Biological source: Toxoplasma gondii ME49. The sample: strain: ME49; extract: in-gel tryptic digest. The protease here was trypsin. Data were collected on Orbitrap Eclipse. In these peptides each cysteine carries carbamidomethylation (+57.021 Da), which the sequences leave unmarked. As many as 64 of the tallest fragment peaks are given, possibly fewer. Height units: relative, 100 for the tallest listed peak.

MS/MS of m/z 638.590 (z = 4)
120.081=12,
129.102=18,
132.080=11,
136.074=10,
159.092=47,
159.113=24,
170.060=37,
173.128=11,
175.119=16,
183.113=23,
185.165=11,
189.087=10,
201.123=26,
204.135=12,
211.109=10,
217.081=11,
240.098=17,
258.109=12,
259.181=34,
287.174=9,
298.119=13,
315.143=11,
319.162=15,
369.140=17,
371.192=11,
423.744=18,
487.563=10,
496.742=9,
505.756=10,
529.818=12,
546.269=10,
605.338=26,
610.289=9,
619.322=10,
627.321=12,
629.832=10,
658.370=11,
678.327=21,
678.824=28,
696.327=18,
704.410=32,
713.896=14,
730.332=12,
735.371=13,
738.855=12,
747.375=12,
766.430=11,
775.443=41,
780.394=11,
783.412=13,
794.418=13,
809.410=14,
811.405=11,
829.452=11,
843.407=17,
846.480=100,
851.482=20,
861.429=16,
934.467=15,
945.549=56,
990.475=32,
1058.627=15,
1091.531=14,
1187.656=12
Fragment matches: 175.119 y1 +R; 605.338 y5; 704.410 y6 +V; 775.443 y7 +A; 846.480 y8 +A; 423.744 y8++; 945.549 y9 +V; 1058.627 y10 +L; 529.818 y10++; 658.370 y12++ +QE; 315.143 b2 +WQ; 829.452 y8-NH3; 298.119 b2-NH3; 1091.531 b9-NH3; 546.269 b9-NH3++; 738.855 b12-NH3++; 173.128 int SL-CO; 183.113 int SL-H2O; 189.087 int ST; 201.123 int SL; 240.098 int QE-H2O; 258.109 int QE; 371.192 int QEL; 159.092 W immonium
Shortlist:
  WQSLHQQTVQQELVAAVNSTKR (99%)
Elemental formula: C110H179N35O35; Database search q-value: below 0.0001; Protein match: SANT domain-containing protein (TGME49_237520, S8GDT4); Location: 861-882